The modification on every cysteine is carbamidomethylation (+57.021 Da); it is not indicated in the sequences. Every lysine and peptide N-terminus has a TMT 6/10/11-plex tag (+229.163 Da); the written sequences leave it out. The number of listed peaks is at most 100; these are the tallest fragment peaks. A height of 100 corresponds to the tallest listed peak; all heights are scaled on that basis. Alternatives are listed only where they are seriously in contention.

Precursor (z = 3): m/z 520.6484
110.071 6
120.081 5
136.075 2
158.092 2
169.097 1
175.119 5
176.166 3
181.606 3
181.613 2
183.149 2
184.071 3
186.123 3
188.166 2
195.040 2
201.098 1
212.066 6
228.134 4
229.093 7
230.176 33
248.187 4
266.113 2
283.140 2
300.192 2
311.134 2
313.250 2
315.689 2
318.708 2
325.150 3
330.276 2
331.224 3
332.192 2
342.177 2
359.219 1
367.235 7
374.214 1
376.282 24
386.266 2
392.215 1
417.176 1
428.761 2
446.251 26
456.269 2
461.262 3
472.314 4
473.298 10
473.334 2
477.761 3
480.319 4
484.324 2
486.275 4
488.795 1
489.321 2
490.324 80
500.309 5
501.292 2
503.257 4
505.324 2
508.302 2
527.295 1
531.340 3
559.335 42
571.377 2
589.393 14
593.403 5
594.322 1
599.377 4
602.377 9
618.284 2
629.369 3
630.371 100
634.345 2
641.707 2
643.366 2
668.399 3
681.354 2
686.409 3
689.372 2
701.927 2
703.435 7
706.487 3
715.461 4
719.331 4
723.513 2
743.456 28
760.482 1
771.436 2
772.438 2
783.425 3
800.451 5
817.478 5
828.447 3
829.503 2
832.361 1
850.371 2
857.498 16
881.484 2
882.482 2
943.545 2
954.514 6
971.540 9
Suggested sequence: TDLAINNVNK
Certainty: 50%
Lower-ranked matches: TDLALNNVNK - 50%
Precursor neutral mass: 1558.923 Da
Peaks accounted for, assuming the first:
mz,ion
201.098,NN-CO internal
228.134,IN internal
229.093,NN internal
331.224,b1
376.282,y1
446.251,b2
472.314,y2-H2O
473.298,y2-NH3
490.324,y2
531.340,a3
559.335,b3
589.393,y3
602.377,a4
630.371,b4
686.409,y4-NH3
703.435,y4
715.461,a5
743.456,b5
800.451,y5-NH3
817.478,y5
829.503,a6
857.498,b6
943.545,a7
954.514,b7-NH3
971.540,b7

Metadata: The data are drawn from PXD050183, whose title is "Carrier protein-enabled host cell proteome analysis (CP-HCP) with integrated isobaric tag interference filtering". The specimen is from Escherichia coli. Conditions of this sample: strain: DH5-alpha; material: cell lysate digest; medium: LB broth. The proteins underwent trypsin digestion. MS2 spectra: HCD, acquired on Orbitrap Fusion.